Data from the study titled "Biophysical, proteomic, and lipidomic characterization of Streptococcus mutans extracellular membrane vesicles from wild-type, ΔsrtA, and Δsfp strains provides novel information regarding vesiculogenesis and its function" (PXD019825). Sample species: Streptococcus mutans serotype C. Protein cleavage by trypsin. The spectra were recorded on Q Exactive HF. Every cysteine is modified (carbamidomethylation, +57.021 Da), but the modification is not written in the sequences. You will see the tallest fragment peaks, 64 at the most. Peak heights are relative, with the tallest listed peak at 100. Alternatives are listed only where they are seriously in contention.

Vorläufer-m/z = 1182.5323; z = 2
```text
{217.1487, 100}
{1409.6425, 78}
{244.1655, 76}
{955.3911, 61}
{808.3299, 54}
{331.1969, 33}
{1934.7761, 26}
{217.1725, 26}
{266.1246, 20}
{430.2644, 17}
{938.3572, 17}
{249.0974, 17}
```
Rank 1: HQGNNQEFPASSVEYMDVSPK
Confidence in the match: very likely
Modified residues: none | Calculated monoisotopic mass: 2363.0488 Da | Source protein: DNA-directed RNA polymerase subunit beta (rpoB, Q8DS46) | Taxon: Streptococcus mutans | Precursor neutral mass: 2363.050 Da
What each peak is:
```text
{217.1487, 100} <n/a>
{1409.6425, 78} <y13>
{244.1655, 76} <y2>
{955.3911, 61} <b8>
{808.3299, 54} <b7>
{331.1969, 33} <y3>
{1934.7761, 26} <b17>
{217.1725, 26} <n/a>
{266.1246, 20} <b2>
{430.2644, 17} <y4>
{938.3572, 17} <b8-NH3>
{249.0974, 17} <b2-NH3>
```